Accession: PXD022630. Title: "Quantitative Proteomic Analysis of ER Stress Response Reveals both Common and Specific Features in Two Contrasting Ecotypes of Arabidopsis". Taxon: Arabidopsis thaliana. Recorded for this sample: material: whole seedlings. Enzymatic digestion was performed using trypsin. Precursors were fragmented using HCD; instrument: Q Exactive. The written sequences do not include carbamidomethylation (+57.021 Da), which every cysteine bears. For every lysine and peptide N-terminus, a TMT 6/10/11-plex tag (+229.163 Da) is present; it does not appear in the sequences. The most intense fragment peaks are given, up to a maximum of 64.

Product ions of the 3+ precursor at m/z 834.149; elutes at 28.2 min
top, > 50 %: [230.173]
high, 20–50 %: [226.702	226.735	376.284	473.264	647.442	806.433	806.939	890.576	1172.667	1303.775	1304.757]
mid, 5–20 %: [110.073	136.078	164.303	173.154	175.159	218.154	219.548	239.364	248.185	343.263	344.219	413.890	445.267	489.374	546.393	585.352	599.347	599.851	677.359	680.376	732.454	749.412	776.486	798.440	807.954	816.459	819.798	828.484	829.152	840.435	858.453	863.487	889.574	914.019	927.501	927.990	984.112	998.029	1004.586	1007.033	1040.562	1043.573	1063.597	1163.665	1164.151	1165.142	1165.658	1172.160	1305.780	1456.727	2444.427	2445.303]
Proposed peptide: NEFGYKPTTDLETGLK, secure, 99%
PTMs: only the fixed ones; Measured neutral mass: 2499.425 Da; Residues the ladder does not order: F3-G4, P7-T9
Assignments: y1 376.284 | y2 489.374 | y3 546.393 | y4 647.442 | y5 776.486 | y6 889.574 | y7 1004.586 | y10 1303.775 | b1 344.219 | b2 473.264 | b4 677.359 | b5 840.435 | b6++ 599.347 | b10++ 806.433 | b12++ 927.501 | b14-NH3++ 998.029 | a2 445.267 | prec-NH3+++ 828.484 | immonium Y 136.078 | whole tag 230.173 | b6++ iso1 599.851 | b10++ iso1 806.939 | b12++ iso1 927.990 | y10 iso1 1304.757 | y10 iso2 1305.780